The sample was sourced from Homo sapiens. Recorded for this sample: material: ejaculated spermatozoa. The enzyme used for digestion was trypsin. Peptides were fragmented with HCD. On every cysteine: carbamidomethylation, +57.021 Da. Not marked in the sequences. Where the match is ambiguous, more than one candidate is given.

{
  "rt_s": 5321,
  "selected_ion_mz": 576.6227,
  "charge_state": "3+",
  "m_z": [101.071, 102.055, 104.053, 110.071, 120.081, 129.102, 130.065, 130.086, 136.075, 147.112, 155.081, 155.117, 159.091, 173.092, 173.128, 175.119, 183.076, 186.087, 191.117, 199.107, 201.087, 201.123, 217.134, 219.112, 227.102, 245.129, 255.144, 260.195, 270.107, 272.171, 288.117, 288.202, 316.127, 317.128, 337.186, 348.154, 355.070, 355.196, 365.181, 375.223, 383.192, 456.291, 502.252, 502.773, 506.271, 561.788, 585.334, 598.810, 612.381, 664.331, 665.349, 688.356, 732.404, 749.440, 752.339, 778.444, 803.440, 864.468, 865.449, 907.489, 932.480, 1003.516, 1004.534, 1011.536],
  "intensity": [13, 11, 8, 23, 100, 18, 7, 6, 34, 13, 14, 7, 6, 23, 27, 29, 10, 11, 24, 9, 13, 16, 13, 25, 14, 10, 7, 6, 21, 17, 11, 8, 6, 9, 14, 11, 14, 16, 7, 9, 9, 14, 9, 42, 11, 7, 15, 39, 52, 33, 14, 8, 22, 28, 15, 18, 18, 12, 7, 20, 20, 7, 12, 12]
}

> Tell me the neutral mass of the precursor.
Evaluating 3 × (m/z − 1.00728) gives 1726.846 Da.

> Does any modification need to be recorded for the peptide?
No, none.

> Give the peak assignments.
| m/z | ion |
|---|---|
| 175.119 | y1 +R |
| 288.202 | y2 +I |
| 612.381 | y5 +PNI |
| 749.440 | y6 +H |
| 375.223 | y6²⁺ |
| 864.468 | y7 +D |
| 1011.536 | y8 +F |
| 506.271 | y8²⁺ |
| 598.810 | y10²⁺ +GQ |
| 664.331 | y11²⁺ +M |
| 201.087 | b2 +EA |
| 288.117 | b3 +S |
| 561.788 | y9-NH3²⁺ |
| 183.076 | b2-H2O |
| 270.107 | b3-H2O |
| 383.192 | b4-H2O |
| 102.055 | a1 |
| 173.092 | a2 |
| 173.128 | SI-CO internal |
| 186.087 | GQ internal |
| 201.123 | SI internal |
| 317.128 | MGQ internal |
| 101.071 | imm. Q |
| 104.053 | imm. M |
| 110.071 | imm. H |
| 120.081 | imm. F |

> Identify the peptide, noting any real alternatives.
EASIMGQFDHPNIIR
Confidence: 99%

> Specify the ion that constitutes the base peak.
m/z 120.081 is identified as imm. F, representing the immonium ion of phenylalanine.

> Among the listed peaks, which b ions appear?
b2 and b3.

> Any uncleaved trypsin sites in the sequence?
None were missed.